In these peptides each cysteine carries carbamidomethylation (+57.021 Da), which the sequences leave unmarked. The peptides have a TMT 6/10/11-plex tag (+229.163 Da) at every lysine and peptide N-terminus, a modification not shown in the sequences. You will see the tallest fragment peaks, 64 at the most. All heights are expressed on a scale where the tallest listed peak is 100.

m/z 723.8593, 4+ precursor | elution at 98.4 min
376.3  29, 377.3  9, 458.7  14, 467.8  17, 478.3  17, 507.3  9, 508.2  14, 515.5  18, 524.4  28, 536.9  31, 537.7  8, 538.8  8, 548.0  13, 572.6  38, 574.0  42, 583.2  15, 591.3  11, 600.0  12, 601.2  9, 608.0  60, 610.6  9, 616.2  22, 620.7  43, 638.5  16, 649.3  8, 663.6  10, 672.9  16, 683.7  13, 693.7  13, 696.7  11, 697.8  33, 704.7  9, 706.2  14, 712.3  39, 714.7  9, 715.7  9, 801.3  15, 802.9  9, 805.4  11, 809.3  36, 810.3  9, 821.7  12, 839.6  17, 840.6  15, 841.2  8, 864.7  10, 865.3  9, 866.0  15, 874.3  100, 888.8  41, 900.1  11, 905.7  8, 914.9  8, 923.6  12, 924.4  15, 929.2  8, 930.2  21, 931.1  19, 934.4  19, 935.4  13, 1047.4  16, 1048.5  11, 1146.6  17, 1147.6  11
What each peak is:
y1: 376.3
y1 iso1: 377.3
y2: 507.3
y7^2: 536.9
y8^2: 572.6
b8^2: 574.0
y9^2: 608.0
b5: 805.4
y12^2: 809.3
y5: 874.3
y14^2: 923.6
b6: 934.4
b6 iso1: 935.4
b7: 1047.4
b7 iso1: 1048.5
b8: 1146.6
b8 iso1: 1147.6
Proposed peptide: MTQNTELVECNEAAPTVMHMK, 0.99
Modified residues: only the fixed ones; Theoretical neutral mass: 2891.4055 Da; Matched intensity: 40%; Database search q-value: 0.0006; Order taken from the database: M1-T5, C10-E12, P15-T16, V17-H19

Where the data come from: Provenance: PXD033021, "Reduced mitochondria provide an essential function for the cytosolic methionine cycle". Derived from Paratrimastix pyriformis. Sample details: material: cells; tmt channels: differential centrifugation subcellular fractions (LOPIT). Protease for the digest: trypsin. MS2 spectra: CID, acquired on Orbitrap Fusion. MS2 resolution: low (0.5 m/z tolerance).